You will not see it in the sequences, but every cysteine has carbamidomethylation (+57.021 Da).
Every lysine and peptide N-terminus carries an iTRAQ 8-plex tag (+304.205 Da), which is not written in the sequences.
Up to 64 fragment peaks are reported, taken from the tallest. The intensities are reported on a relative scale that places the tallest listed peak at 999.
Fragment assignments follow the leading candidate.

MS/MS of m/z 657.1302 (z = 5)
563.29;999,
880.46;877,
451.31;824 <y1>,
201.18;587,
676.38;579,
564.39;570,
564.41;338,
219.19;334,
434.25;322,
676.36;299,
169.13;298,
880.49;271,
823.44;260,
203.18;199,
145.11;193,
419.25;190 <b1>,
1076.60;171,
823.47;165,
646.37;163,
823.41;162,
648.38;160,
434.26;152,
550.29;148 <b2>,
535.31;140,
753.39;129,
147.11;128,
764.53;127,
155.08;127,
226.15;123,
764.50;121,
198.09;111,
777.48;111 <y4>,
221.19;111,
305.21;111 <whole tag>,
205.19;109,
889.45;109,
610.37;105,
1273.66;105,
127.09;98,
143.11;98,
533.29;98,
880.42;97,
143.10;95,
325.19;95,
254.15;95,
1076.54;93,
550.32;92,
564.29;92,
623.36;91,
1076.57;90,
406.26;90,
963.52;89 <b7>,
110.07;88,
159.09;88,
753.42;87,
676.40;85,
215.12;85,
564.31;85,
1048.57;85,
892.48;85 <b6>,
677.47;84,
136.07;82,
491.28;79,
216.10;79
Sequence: NMITGAAQMDGAILVVSGADGPMPQTK (0.60) or something unlisted (0.40)
Precursor neutral mass: 3280.615 Da

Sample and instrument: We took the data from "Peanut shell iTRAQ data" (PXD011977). The biological material was derived from Arachis hypogaea. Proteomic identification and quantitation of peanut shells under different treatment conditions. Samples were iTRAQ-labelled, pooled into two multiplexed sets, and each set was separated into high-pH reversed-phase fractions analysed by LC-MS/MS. Sample conditions: run type: fraction series; material: shell; extract: high-pH reversed-phase peptide fraction; itraq channels: mixed treatment conditions. The enzyme used for digestion was trypsin. The instrument used was TripleTOF 5600.